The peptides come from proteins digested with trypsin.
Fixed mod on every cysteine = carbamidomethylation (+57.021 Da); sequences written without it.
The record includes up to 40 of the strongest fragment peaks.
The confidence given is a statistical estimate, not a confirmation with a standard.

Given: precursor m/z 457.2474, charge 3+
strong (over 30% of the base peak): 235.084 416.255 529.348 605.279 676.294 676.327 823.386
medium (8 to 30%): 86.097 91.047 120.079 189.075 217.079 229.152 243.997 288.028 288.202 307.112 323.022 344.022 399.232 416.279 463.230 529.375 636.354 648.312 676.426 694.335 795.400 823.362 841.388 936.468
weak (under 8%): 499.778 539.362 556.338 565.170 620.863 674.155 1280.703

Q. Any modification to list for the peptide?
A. No.

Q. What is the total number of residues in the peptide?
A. A total of 11 residues.

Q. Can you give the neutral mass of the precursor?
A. That works out to 1368.720 Da: (m/z − 1.00728) × 3.

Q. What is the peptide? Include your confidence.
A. EELHNAFLQLR
Estimated probability: 0.99

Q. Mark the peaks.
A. 86.10 Imm-L/I, 120.08 Imm-F, 288.20 y2, 399.23 y3-NH3, 416.26 y3, 499.78 y8(2+), 529.35 y4, 605.28 b5-H2O, 676.29 b6-H2O, 676.43 y5, 823.36 b7-H2O, 841.39 b7, 936.47 b8-H2O